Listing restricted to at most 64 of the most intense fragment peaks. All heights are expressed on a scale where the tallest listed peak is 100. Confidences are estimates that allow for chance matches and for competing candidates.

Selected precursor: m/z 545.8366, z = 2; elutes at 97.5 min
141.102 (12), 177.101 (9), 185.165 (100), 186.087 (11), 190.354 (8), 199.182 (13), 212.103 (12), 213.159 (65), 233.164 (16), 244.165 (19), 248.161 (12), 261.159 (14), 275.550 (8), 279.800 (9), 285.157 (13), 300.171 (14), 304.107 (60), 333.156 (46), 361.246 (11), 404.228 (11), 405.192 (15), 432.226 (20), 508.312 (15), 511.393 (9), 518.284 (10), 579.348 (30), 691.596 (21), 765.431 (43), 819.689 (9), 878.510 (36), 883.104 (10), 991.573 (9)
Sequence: VLIWAFLTK
Estimated confidence: confident, 99%
Modifications: none | Formula: C56H87N11O11 | Precursor error: -0.0 ppm | Bonds covered: 6 of 8 | Species: Bos taurus | Order taken from the database: V1-L2, T8-K9
Labelled peaks: [(185.17, "a2"), (213.16, "b2"), (233.16, "FL-CO internal"), (248.16, "y2"), (261.16, "FL internal"), (300.17, "IW internal"), (361.25, "y3"), (405.19, "WAF internal"), (508.31, "y4"), (579.35, "y5"), (765.43, "y6"), (878.51, "y7")]

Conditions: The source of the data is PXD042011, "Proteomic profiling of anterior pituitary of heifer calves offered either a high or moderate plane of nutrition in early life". The biological material was derived from Bos taurus. Experimental condition: material: anterior pituitary; treatment: high plane of nutrition; time: 21 weeks of age. Protease for the digest: trypsin. MS instrument: Q Exactive HF | fragmentation: HCD.